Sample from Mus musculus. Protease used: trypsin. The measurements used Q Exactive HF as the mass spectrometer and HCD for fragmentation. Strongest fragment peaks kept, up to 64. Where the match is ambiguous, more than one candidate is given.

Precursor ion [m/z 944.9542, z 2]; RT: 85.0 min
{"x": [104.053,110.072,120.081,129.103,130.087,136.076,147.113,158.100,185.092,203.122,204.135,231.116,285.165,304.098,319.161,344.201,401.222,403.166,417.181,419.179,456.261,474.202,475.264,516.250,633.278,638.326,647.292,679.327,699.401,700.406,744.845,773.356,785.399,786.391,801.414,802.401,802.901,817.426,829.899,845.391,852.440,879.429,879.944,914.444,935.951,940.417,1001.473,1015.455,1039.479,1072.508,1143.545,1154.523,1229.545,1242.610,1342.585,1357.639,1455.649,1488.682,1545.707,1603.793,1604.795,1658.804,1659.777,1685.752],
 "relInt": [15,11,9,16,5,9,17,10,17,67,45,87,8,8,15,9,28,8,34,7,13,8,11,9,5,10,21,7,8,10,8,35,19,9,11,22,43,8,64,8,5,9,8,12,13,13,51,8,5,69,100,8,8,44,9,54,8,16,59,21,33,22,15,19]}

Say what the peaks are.
147.113 (y1), 204.135 (y2), 319.161 (y3), 475.264 (y4), 638.326 (y5), 785.399 (y6), 914.444 (y7), 1001.473 (y8), 1072.508 (y9), 1143.545 (y10), 1242.610 (y11), 1357.639 (y12), 679.327 (y12^2), 1488.682 (y13), 744.845 (y13^2), 1545.707 (y14), 773.356 (y14^2), 1658.804 (y15), 829.899 (y15^2), 879.429 (y16^2), 231.116 (b2), 344.201 (b3), 401.222 (b4), 647.292 (b6), 129.103 (y1-18), 130.087 (y1-17), 203.122 (a2), 935.951 (parent-18^2), 304.098 (int. GMD), 403.166 (int. GMDV), 417.181 (int. IGMD), 104.053 (imm. M), 120.081 (imm. F), 136.076 (imm. Y)

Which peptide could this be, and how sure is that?
* MVIGMDVAASEFYRDGK, probability 99%

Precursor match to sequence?
The deviation from the calculated m/z of 944.9502 is +4.2 ppm.

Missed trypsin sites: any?
1 left uncut: after R14.

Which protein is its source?
Gamma-enolase (Eno2, P17183), residues 240 to 256.